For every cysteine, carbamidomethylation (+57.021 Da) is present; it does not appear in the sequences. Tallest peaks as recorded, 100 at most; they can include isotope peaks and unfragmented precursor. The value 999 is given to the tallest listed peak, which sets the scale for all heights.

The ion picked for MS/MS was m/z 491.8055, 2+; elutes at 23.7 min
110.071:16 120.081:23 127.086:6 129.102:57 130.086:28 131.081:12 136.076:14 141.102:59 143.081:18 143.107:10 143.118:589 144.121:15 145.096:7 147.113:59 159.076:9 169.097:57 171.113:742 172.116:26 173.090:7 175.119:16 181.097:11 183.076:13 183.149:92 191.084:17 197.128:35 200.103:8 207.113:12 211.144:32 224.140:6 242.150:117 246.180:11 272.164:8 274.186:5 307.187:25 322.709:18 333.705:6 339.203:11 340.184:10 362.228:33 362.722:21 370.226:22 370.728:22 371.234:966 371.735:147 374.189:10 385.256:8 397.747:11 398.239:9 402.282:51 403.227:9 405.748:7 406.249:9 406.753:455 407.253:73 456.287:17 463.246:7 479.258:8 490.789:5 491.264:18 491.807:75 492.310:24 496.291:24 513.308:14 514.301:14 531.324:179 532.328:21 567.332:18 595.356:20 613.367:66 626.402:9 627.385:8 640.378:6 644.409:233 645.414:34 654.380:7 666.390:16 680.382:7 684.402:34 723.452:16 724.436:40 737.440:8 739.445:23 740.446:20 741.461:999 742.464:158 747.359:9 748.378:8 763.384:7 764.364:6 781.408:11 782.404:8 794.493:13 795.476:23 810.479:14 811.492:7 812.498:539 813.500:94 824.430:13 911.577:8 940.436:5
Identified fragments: 129.102 y1-H2O; 130.086 y1-NH3; 141.102 internal AP-CO; 143.118 a2; 144.121 a2 13C; 147.113 y1; 169.097 internal AP; 171.113 b2; 172.116 b2 13C; 183.149 internal PI-CO; 211.144 internal PI; 224.140 b3-H2O; 242.150 b3; 246.180 y2; 322.709 y5(2+); 339.203 b4; 340.184 internal PIE; 362.228 y6-H2O(2+); 362.722 y6-NH3(2+); 371.234 y6(2+); 371.735 y6(2+) 13C; 385.256 y3-NH3; 397.747 y7-H2O(2+); 398.239 y7-NH3(2+); 402.282 y3; 406.753 y7(2+); 407.253 y7(2+) 13C; 456.287 y8(2+); 491.807 prec(2+); 492.310 prec(2+) 13C; 496.291 internal PIER; 514.301 y4-NH3; 531.324 y4; 532.328 y4 13C; 595.356 internal PIERV; 626.402 y5-H2O; 627.385 y5-NH3; 644.409 y5; 645.414 y5 13C; 723.452 y6-H2O; 724.436 y6-NH3; 741.461 y6; 742.464 y6 13C; 794.493 y7-H2O; 795.476 y7-NH3; 812.498 y7; 813.500 y7 13C
Leading candidate: AVAPIERVK
Estimated probability: 0.99
Alternative assignments: n/a
Mods: none
Molecular formula: C44H79N13O12
Theoretical neutral mass: 981.5971 Da
Intensity explained: 90%
Bond coverage: 8 of 8
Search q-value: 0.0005
Observed mass: 981.596 Da
Cleavage: one end was not made by the enzyme
Residues whose order the peaks leave open: none

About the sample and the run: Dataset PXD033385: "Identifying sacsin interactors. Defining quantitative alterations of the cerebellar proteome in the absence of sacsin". The study's record names Homo sapiens and Mus musculus. The sample: strain: C57BL/6; material: cerebellum; genotype: Sacs knockout; extract: whole tissue lysate (8 M urea); method: Orbitrap Exploris 480. enzyme=trypsin. Fragmentation used: HCD.